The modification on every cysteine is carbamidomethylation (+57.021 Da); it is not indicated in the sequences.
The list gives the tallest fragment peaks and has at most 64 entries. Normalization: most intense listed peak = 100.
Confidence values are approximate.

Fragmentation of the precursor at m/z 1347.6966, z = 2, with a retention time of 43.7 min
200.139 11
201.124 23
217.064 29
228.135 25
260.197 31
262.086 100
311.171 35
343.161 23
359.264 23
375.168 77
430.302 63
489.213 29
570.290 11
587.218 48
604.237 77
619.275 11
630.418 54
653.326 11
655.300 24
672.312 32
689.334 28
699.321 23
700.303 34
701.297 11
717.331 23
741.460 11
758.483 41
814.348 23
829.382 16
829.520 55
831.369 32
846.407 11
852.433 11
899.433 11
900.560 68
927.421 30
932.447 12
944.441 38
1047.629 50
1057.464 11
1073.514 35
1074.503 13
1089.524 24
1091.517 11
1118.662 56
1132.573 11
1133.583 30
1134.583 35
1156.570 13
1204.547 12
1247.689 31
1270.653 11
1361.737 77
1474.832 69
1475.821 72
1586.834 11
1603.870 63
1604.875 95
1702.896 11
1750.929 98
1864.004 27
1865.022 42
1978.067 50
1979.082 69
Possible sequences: {"M[Oxidation]NLNDINLFELNEAFAAQSLAVLK": "45%", "M[Oxidation]NLNDINLFELNEAFAAQSIAVLK": "40%", "M[Oxidation]NINDINLFELNEAFAAQSIAVLK": "10%"}
The sequence fits with Ile and with Leu.
Explained peaks, assuming the first:
  200.14 internal NL-CO
  201.12 internal SL
  228.14 internal NL
  260.20 y(2)+
  262.09 b(2)+
  311.17 b(3)-CH4SO+
  343.16 internal LND
  359.26 y(3)+
  375.17 b(3)+
  430.30 y(4)+
  489.21 b(4)+
  587.22 b(5)-NH3+
  604.24 b(5)+
  630.42 y(6)+
  653.33 b(6)-CH4SO+
  689.33 a(6)+
  699.32 b(6)-H2O+
  700.30 b(6)-NH3+
  717.33 b(6)+
  741.46 y(7)-NH3+
  758.48 y(7)+
  814.35 b(7)-NH3+
  829.52 y(8)+
  831.37 b(7)+
  900.56 y(9)+
  927.42 b(8)-NH3+
  944.44 b(8)+
  1047.63 y(10)+
  1073.51 b(9)-H2O+
  1074.50 b(9)-NH3+
  1091.52 b(9)+
  1118.66 y(11)+
  1156.57 b(10)-CH4SO+
  1247.69 y(12)+
  1361.74 y(13)+
  1474.83 y(14)+
  1586.83 y(15)-NH3+
  1603.87 y(15)+
  1604.88 y(15)+ isotope
  1750.93 y(16)+
  1864.00 y(17)+
  1865.02 y(17)+ isotope
  1978.07 y(18)+
  1979.08 y(18)+ isotope

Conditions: The sample: organism: Helicobacter pylori. Cleaved with trypsin.